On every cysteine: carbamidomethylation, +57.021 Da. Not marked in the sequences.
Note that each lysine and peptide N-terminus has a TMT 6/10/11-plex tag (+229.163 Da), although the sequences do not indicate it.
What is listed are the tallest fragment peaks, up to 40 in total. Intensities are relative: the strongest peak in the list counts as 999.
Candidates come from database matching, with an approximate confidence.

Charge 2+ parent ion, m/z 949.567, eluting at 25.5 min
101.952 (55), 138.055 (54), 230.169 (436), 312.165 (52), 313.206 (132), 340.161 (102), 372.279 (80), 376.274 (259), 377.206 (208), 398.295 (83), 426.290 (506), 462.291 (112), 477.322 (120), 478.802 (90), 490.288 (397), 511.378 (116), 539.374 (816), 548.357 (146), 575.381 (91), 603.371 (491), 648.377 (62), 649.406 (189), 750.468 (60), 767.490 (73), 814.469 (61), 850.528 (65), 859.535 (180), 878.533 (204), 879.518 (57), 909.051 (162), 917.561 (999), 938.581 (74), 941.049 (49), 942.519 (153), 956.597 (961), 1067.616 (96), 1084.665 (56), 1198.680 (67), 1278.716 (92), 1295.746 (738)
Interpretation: M[+15.9949]IIPNQPPLTATK, 99%
Mods: oxidation on M1 | Formula: C80[13C]8H150N18[15N]2O23S | Calculated mass: 1897.1113 Da | Matched intensity: 87% | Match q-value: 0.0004 | Protein: Lipoma-preferred partner homolog (LPP, Q5F464) | Position in protein: 166-178 | Organism: Gallus gallus | Precursor neutral mass: 1897.119 Da | Order taken from the database: P8-L9
Interpreted peaks:
230.169 whole tag
340.161 internal-PNQ
376.274 y1
377.206 b1
426.290 b2-CH4SO
462.291 a2
477.322 y2
478.802 y7(2+)
490.288 b2
539.374 b3-CH4SO
548.357 y3
575.381 a3
603.371 b3
648.377 y10(2+)
649.406 y4
750.468 b5-CH4SO
814.469 b5
859.535 y6
917.561 prec-CH4SO(2+)
938.581 y7-H2O
941.049 prec-NH3(2+)
942.519 b6
956.597 y7
1067.616 y8-NH3
1084.665 y8
1198.680 y9
1278.716 y10-NH3
1295.746 y10

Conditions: The sample comes from Gallus gallus. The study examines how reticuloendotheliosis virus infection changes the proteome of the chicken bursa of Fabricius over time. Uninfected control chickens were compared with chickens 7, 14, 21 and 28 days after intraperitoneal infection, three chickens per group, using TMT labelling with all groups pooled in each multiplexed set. Sample details: strain: specific-pathogen-free chicken; material: bursa of Fabricius; fraction: 5. The proteins were cleaved with trypsin. Instrument and fragmentation method: Q Exactive Plus, HCD.